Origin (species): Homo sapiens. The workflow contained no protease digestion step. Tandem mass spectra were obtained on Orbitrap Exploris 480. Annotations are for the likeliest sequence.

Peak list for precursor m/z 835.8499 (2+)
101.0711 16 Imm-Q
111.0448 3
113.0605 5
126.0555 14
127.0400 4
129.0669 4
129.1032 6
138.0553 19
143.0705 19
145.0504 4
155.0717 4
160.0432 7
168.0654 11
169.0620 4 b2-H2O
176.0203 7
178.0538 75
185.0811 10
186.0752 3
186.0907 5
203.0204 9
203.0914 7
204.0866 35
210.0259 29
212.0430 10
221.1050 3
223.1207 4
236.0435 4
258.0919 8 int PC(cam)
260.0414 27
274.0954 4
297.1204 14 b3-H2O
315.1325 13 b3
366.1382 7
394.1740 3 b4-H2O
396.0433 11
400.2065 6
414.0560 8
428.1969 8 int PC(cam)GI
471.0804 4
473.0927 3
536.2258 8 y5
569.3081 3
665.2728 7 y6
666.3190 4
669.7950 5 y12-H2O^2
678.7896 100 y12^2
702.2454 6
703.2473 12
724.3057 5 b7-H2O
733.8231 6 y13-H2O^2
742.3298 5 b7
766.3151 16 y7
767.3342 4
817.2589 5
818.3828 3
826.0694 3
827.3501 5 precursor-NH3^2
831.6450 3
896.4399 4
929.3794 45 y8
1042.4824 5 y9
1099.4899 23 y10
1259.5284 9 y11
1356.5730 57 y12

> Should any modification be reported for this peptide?
The answer is yes: carbamidomethylation on C5 and carbamidomethylation on C12.

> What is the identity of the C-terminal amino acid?
G = glycine.

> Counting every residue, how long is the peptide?
15 residues in total.

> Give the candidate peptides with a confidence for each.
EGQPC(cam)GIYTERC(cam)GSG
ID confidence: 99%

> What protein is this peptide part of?
Insulin-like growth factor-binding protein 3 (IGFBP3, P17936), residues 77 to 91.